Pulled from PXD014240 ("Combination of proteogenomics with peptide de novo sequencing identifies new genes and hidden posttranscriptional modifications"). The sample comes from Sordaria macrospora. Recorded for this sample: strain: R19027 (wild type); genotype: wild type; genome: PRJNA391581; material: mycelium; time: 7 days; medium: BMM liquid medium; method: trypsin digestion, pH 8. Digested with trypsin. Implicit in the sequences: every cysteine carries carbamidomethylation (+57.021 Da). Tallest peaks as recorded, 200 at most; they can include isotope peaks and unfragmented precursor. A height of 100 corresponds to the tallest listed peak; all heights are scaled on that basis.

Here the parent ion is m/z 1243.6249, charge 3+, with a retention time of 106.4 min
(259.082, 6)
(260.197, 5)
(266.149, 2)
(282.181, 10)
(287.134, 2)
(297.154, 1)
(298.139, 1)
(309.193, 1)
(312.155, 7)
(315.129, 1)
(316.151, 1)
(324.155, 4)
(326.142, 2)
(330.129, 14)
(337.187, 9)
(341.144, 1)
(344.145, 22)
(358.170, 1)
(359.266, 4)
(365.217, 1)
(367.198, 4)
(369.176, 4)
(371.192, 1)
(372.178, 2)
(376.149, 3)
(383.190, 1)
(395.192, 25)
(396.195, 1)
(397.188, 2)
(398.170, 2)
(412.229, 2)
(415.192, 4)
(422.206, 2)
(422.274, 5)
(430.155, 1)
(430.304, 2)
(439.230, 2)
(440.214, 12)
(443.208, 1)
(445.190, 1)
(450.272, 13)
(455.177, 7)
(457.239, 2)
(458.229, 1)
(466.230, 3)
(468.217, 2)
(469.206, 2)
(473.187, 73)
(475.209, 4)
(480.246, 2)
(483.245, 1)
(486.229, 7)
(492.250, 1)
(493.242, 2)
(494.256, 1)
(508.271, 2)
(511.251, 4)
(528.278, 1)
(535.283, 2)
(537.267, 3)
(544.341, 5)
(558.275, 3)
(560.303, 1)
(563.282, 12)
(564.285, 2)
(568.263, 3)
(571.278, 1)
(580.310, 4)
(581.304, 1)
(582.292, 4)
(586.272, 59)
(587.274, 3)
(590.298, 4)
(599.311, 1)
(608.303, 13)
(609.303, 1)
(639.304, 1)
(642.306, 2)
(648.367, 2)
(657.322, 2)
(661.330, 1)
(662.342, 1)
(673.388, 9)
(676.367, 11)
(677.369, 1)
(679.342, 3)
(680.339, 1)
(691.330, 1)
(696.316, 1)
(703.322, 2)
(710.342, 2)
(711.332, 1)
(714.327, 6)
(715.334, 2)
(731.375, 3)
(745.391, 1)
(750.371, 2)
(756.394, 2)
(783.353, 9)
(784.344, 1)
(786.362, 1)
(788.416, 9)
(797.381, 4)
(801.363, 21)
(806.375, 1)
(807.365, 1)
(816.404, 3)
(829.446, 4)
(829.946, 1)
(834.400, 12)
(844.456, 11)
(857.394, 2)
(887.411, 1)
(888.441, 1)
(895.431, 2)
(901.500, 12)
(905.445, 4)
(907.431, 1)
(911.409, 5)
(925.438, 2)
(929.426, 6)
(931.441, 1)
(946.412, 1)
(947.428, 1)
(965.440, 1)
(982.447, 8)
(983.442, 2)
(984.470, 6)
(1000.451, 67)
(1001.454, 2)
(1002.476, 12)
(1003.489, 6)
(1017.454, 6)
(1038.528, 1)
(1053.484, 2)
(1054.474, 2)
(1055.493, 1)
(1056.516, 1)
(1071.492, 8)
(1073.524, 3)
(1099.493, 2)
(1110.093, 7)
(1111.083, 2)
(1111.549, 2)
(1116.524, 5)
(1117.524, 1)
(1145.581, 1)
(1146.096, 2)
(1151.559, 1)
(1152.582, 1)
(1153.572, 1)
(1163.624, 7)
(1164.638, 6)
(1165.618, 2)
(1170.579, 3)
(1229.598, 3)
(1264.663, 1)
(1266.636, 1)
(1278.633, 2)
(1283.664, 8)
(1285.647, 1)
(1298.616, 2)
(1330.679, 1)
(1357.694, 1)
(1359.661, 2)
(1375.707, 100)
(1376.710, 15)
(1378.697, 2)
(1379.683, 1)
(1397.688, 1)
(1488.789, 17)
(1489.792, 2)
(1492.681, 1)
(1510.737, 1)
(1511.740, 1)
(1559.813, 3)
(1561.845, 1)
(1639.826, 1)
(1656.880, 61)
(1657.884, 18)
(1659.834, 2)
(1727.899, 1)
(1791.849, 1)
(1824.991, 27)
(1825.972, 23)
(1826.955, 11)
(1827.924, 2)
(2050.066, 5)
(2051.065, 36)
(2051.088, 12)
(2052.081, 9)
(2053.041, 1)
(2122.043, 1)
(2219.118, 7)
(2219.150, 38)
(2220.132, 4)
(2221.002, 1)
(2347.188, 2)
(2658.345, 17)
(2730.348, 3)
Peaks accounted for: 260.20 = y2+; 266.15 = internal-PAP; 282.18 = internal-PAL; 287.13 = internal-SQA; 297.15 = internal-GAPA; 298.14 = internal-APE; 312.16 = internal-PVD; 315.13 = internal-ENA; 316.15 = a3+; 324.16 = internal-PEP; 330.13 = internal-AEE; 337.19 = internal-APAP; 341.14 = internal-DGAP; 344.15 = b3+; 358.17 = internal-SQAA; 359.27 = y3+; 369.18 = internal-PVDG; 371.19 = internal-EIQ; 372.18 = internal-EEI; 376.15 = internal-PDY; 383.19 = internal-APVD; 395.19 = internal-PAPE; 396.20 = internal-PAPE M+1; 415.19 = internal-QSQA; 430.16 = internal-DENA; 430.30 = y4+; 440.21 = internal-PVDGA; 445.19 = a4+; 450.27 = internal-PAPAL; 455.18 = b4-H2O+; 457.24 = internal-IQSQ; 473.19 = b4+; 494.26 = internal-PALPD; 537.27 = internal-PVDGAP; 544.34 = y5+; 558.28 = a5+; 563.28 = internal-PAPEPA; 564.29 = internal-PAPEPA M+1; 568.26 = b5-H2O+; 586.27 = b5+; 587.27 = b5+ M+1; 657.32 = internal-PALPDY; 673.39 = y6+; 679.34 = y12-H2O++; 696.32 = b6-H2O+; 714.33 = b6+; 715.33 = b6+ M+1; 783.35 = b7-H2O+; 784.34 = b7-NH3+; 788.42 = y7+; 801.36 = b7+; 901.50 = y8+; 911.41 = b8-H2O+; 929.43 = b8+; 982.45 = b9-H2O+; 983.44 = b9-H2O+ M+1; 1000.45 = b9+; 1001.45 = b9+ M+1; 1053.48 = b10-H2O+; 1054.47 = b10-NH3+; 1071.49 = b10+; 1110.09 = y21++; 1145.58 = y22++; 1163.62 = y10+; 1164.64 = y10+ M+1; 1165.62 = y23-NH3++; 1278.63 = y11+; 1357.69 = y12-H2O+; 1375.71 = y12+; 1376.71 = y12+ M+1; 1488.79 = y13+; 1489.79 = y13+ M+1; 1492.68 = b15-H2O+; 1559.81 = y14+; 1639.83 = y15-NH3+; 1656.88 = y15+; 1657.88 = y15+ M+1; 1727.90 = y16+; 1824.99 = y17+; 2051.07 = y19+; 2052.08 = y19+ M+1; 2219.15 = y21+; 2347.19 = y23+; 2658.35 = y26+
Rank 1: [Acetyl]-TAEEIQSQAAPVDGAPAPEPAPALPDYVLDENAVLK
Confidence: 99%
Modified residues: acetylation on the N-terminus; Monoisotopic mass: 3727.8469 Da; Precursor error: +1.6 ppm; Bond coverage: 27 of 35; Measured neutral mass: 3727.853 Da